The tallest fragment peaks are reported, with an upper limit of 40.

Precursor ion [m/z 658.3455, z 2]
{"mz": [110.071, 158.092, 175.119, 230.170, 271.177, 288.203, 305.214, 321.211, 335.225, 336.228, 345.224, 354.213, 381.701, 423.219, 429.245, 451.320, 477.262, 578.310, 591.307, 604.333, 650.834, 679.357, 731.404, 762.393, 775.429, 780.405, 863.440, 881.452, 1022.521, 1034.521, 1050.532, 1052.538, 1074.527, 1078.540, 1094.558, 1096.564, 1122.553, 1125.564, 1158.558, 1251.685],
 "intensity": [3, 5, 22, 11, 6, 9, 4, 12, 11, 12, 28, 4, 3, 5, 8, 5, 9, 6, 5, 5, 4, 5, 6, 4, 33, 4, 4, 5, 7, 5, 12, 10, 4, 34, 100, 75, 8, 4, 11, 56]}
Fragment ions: 175.119: y1, 288.203: y2, 477.262: b2, 578.310: b3, 679.357: b4, 780.405: b5, 881.452: b6, 158.092: y1-NH3, 271.177: y2-NH3, 775.429: y7-CH4SO, 762.393: b5-H2O, 863.440: b6-H2O, 305.214: intact tag
Possible sequences:
  [TMTpro]-GDTTTTM[Oxidation]LR, strong
PTMs: a TMTpro tag on the N-terminus and oxidation on M7
Theoretical neutral mass: 1314.6774 Da
Precursor error: -0.7 ppm
Backbone bonds with an ion: 7 of 8
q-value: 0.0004
From protein: Collagen alpha-1(XII) chain (Col12a1, Q60847)
Protein positions: 863-871
Taxon: Mus musculus
Order taken from the database: G1-D2

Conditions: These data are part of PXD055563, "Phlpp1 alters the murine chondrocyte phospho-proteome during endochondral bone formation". Taxon: Mus musculus. Sample conditions: material: chondrocytes; extract: total protein (unenriched); fraction: 04. Protease for the digest: trypsin. Tandem mass spectra were obtained on Orbitrap Fusion Lumos.